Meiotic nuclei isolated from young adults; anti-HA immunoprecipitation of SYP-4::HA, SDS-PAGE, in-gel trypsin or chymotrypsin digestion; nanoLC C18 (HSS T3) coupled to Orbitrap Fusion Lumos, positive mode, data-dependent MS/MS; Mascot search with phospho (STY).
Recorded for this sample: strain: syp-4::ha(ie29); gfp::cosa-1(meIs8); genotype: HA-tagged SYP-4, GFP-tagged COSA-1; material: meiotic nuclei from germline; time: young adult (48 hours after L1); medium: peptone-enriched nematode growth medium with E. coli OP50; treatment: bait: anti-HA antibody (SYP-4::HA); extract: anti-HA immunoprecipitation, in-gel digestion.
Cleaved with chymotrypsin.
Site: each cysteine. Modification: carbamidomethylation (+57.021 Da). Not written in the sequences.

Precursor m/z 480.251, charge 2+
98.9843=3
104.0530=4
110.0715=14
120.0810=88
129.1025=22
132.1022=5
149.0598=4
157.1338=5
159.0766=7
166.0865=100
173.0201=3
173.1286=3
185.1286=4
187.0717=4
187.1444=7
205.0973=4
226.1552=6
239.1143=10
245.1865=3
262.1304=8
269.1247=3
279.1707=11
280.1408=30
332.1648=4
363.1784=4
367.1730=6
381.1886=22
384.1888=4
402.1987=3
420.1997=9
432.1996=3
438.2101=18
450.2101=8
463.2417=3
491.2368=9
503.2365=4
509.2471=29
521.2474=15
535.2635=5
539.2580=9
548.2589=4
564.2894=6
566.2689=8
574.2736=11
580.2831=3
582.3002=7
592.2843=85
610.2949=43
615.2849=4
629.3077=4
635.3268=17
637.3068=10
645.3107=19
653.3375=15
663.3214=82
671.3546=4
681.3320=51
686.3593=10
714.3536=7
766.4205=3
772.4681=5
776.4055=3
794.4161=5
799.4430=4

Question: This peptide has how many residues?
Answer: 10 residues long.

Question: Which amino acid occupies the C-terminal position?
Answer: Phenylalanine (F).

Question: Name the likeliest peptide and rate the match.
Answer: AAHTGATAIF, very high

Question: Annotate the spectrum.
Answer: 110.0715 Imm-H; 120.0810 Imm-F; 157.1338 internal AI-CO; 159.0766 internal TG; 166.0865 y1; 185.1286 internal AI; 239.1143 internal HT; 262.1304 b3-H2O; 279.1707 y2; 280.1408 b3; 332.1648 b8-H2O++; 363.1784 b4-H2O; 367.1730 internal AHTG; 381.1886 b4; 420.1997 b5-H2O; 438.2101 b5; 491.2368 b6-H2O; 509.2471 b6; 582.3002 a7; 592.2843 b7-H2O; 610.2949 b7; 653.3375 a8; 663.3214 b8-H2O; 681.3320 b8; 766.4205 a9; 776.4055 b9-H2O; 794.4161 b9

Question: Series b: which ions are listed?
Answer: b3, b4, b5, b6, b7, b8 and b9.

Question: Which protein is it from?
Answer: Small ribosomal subunit protein uS2 (rps-0, P46769), residues 91 to 100.